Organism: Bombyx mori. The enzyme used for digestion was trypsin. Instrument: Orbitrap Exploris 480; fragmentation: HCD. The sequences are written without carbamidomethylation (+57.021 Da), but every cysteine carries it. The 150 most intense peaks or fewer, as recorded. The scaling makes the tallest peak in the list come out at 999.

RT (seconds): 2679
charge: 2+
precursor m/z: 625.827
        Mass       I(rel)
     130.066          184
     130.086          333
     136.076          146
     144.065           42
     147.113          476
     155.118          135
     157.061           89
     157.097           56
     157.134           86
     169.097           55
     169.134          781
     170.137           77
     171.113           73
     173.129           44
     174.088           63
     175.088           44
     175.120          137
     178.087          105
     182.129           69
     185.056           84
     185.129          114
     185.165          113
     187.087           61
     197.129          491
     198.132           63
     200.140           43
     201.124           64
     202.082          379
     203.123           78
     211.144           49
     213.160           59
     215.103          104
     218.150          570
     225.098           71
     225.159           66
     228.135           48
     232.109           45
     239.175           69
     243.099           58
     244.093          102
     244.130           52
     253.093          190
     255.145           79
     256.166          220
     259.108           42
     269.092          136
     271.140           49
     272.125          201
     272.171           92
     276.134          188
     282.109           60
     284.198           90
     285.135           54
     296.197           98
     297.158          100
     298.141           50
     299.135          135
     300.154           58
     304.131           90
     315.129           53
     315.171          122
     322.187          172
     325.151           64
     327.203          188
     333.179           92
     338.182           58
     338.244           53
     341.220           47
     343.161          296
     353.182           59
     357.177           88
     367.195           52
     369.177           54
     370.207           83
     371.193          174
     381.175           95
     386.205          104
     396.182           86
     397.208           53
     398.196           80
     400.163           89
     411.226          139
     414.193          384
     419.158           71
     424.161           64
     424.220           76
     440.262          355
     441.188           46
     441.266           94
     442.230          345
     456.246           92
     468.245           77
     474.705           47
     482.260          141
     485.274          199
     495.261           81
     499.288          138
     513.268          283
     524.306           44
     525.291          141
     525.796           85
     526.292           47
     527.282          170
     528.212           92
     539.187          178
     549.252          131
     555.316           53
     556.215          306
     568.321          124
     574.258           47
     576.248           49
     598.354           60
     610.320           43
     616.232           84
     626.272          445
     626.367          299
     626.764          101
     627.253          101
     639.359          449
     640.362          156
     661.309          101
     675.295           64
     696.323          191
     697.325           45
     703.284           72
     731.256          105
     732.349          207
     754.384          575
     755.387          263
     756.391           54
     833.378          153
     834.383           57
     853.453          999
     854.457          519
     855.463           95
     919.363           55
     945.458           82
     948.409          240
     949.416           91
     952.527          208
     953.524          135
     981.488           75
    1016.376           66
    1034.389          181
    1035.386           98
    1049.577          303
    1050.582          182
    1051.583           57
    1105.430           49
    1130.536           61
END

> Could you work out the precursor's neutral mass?
Take the m/z, subtract 1.00728, multiply what remains by 2, and you get 1249.639 Da.

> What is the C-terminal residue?
R, that is, arginine.

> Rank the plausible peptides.
SNPVVDAQPAPR (almost certain)

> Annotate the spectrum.
174.088 [a2], 175.120 [y1], 185.056 [b2-NH3], 202.082 [b2], 255.145 [y2-NH3], 271.140 [a3], 272.171 [y2], 282.109 [b3-NH3], 296.197 [int. PVV], 297.158 [int. AQP], 299.135 [b3], 315.129 [int. DAQ], 381.175 [b4-NH3], 411.226 [int. PVVD], 440.262 [y4], 441.266 [y4 isotope], 482.260 [int. PVVDA], 525.291 [y10²⁺], 525.796 [y10²⁺ isotope], 568.321 [y5], 610.320 [int. PVVDAQ], 639.359 [y6], 640.362 [y6 isotope], 754.384 [y7], 755.387 [y7 isotope], 756.391 [y7 2nd isotope], 853.453 [y8], 854.457 [y8 isotope], 855.463 [y8 2nd isotope], 952.527 [y9], 953.524 [y9 isotope], 1049.577 [y10], 1050.582 [y10 isotope], 1051.583 [y10 2nd isotope]

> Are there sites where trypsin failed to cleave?
No.